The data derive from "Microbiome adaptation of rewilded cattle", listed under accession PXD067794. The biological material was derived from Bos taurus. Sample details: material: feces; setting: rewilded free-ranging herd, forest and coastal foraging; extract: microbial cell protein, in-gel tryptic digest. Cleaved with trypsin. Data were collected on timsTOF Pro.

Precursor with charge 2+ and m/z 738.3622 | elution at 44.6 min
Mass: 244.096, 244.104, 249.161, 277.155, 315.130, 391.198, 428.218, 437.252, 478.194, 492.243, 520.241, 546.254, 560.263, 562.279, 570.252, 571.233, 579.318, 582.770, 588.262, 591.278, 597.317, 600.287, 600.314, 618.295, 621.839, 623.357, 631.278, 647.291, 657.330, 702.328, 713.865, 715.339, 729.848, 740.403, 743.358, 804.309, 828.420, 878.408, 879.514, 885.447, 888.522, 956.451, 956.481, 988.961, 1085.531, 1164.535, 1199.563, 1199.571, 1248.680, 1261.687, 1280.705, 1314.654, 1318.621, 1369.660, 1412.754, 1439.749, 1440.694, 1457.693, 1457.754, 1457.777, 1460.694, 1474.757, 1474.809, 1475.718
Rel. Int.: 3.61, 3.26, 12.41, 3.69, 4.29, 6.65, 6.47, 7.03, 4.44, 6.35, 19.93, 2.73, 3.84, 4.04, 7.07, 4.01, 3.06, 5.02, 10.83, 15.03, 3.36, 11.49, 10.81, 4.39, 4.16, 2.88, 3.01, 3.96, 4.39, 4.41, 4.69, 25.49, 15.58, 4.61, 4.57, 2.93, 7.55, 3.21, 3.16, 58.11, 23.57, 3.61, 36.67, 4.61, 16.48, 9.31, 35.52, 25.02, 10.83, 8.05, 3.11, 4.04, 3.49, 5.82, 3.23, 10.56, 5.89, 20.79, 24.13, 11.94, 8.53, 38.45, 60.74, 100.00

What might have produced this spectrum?
YINEAGLDYYVR
Est. probability: 99%
Close rivals: none close

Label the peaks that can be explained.
437.252 y3 +YVR, 600.314 y4 +Y, 715.339 y5 +D, 828.420 y6 +L, 885.447 y7 +G, 956.481 y8 +A, 1085.531 y9 +E, 1199.571 y10 +N, 600.287 y10 2+, 277.155 b2 +YI, 391.198 b3 +N, 520.241 b4 +E, 591.278 b5 +A, 631.278 b6-NH3, 249.161 a2, 492.243 a4, 729.848 parent-NH3 2+, 1475.718 parent, 315.130 int(NEA), 428.218 int(INEA)

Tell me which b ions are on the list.
b2, b3, b4 and b5.

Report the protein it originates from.
Lactase/phlorizin hydrolase (LCT, E1BK89), residues 1465 to 1476.

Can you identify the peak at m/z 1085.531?
m/z 1085.531, ion y9, the last 9 residues (EAGLDYYVR), charge 1+.